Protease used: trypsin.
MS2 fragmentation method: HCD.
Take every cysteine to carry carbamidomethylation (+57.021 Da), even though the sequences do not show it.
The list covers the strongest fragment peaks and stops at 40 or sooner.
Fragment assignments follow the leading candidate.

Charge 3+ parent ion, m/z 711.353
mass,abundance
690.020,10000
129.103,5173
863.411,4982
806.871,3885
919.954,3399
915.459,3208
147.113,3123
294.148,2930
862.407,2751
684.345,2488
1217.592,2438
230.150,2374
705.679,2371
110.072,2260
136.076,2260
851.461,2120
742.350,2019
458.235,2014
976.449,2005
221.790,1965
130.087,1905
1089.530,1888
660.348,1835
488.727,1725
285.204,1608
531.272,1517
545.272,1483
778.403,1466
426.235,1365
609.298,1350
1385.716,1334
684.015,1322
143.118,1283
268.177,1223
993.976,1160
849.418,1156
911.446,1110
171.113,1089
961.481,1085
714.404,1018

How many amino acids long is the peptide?
A total of 17 residues.

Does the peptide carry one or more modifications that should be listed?
Reportable modification: yes; oxidation on M16.

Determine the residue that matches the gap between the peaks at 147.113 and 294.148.
The observed gap, 147.035, agrees with the residue mass of methionine (M) with oxidation, 147.035.

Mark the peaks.
147.11 y1+ +K | 294.15 y2+ +M[Oxidation] | 778.40 y6+ | 915.46 y7+ +H | 458.24 y7++ | 285.20 b2+ +KR | 660.35 b5+ +PYD | 862.41 b7+ +SD | 976.45 b8+ +N | 488.73 b8++ | 1089.53 b9+ +L | 545.27 b9++ | 1217.59 b10+ +Q | 609.30 b10++ | 742.35 b12++ +HE | 806.87 b13++ +E | 863.41 b14++ +L | 919.95 b15++ +L | 129.10 y1-H2O+ | 130.09 y1-NH3+ | 230.15 y2-CH4SO+ | 714.40 y6-CH4SO+ | 851.46 y7-CH4SO+ | 426.24 y7-CH4SO++ | 268.18 b2-NH3+ | 911.45 b15-NH3++ | 690.02 prec-CH4SO+++ | 705.68 prec-NH3+++ | 110.07 imm(H) | 136.08 imm(Y)

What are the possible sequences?
KRPYDSDNLQHEELLM[Oxidation]K
ID confidence: high
Could also be: none close

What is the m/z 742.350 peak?
m/z 742.350, ion b12++, the first 12 residues (KRPYDSDNLQHE), charge 2+.

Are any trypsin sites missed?
1 left uncut: after K1.

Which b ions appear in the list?
b2, b5, b7, b8, b9, b10, b12, b13, b14 and b15.

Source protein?
ELMO domain-containing protein 2 (ELMOD2, Q8IZ81), residues 117 to 133.